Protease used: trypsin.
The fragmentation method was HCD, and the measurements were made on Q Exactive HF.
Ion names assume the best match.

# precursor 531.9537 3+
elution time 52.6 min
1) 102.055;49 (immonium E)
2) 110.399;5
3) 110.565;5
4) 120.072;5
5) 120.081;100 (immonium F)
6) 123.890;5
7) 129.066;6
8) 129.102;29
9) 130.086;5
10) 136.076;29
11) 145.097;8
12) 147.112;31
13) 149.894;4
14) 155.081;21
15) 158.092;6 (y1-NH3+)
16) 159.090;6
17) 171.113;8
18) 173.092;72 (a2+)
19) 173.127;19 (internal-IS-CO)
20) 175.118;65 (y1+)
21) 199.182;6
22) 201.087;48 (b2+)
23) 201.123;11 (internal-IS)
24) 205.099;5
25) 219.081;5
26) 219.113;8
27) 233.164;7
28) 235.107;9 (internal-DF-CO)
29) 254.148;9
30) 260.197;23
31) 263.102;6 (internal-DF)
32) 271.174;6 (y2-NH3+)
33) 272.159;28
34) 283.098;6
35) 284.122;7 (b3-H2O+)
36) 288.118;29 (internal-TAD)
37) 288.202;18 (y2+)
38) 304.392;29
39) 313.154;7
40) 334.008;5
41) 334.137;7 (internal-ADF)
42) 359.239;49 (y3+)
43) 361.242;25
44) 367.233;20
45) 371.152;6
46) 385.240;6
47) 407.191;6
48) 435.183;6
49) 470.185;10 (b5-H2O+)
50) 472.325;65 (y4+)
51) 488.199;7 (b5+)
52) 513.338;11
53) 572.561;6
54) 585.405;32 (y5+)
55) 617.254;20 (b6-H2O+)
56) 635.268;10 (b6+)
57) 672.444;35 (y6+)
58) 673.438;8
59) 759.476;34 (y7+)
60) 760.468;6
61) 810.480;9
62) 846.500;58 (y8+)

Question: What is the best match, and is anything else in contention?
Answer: AETADFISSSLLALR (prob. 99%)